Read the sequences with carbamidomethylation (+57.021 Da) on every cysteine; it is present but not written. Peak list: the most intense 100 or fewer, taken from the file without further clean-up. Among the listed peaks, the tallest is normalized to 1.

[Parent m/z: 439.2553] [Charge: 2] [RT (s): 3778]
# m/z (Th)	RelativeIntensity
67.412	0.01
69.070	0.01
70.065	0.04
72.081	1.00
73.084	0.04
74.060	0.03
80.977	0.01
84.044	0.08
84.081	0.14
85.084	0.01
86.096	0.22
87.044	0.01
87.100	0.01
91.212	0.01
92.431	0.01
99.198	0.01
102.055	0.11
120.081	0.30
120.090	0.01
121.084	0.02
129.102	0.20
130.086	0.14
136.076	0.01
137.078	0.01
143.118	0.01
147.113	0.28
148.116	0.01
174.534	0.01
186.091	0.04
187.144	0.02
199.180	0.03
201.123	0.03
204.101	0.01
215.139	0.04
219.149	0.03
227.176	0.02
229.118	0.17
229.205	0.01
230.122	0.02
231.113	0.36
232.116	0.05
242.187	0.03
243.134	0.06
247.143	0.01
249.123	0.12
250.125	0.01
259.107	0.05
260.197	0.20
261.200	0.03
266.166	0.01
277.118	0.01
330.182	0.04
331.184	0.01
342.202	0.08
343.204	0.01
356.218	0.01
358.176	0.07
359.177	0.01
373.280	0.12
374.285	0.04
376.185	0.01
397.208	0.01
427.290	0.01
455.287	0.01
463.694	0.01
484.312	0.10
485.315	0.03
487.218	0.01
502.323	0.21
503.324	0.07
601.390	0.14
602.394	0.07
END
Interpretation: EFVELLK
How sure: 99%
Formula: C42H68N8O12; Monoisotopic mass: 876.4957 Da; Precursor error: +0.4 ppm; Explained intensity: 86%; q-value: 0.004; Source protein: Carbamoyl phosphate synthase small chain (carA, O25835); Position in protein: 367-373; Protein's organism: Helicobacter pylori; Observed mass: 876.496 Da; Residues whose order the peaks leave open: E1-F2
Ions assigned:
- 147.113: y1
- 260.197: y2
- 373.280: y3
- 502.323: y4
- 601.390: y5
- 277.118: b2
- 376.185: b3
- 129.102: y1-H2O
- 130.086: y1-NH3
- 242.187: y2-H2O
- 484.312: y4-H2O
- 259.107: b2-H2O
- 358.176: b3-H2O
- 487.218: b4-H2O
- 102.055: a1
- 249.123: a2
- 199.180: int LL-CO
- 201.123: int VE-CO
- 215.139: int EL-CO
- 219.149: int FV-CO
- 227.176: int LL
- 229.118: int VE
- 243.134: int EL
- 247.143: int FV
- 342.202: int VEL
- 356.218: int ELL
- 455.287: int VELL
- 72.081: imm. V
- 84.044: imm. E-H2O
- 84.081: imm. K-NH3
- 86.096: imm. L/I
- 120.081: imm. F
- 73.084: imm. V isotope
- 85.084: imm. K-NH3 isotope
- 87.100: imm. L/I isotope
- 121.084: imm. F isotope
- 148.116: y1 isotope
- 230.122: int VE isotope
- 250.125: a2 isotope
- 261.200: y2 isotope
- 343.204: int VEL isotope
- 359.177: b3-H2O isotope
- 374.285: y3 isotope
- 485.315: y4-H2O isotope
- 503.324: y4 isotope
- 602.394: y5 isotope

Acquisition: Recorded for this sample: organism: Helicobacter pylori. Protease used: trypsin.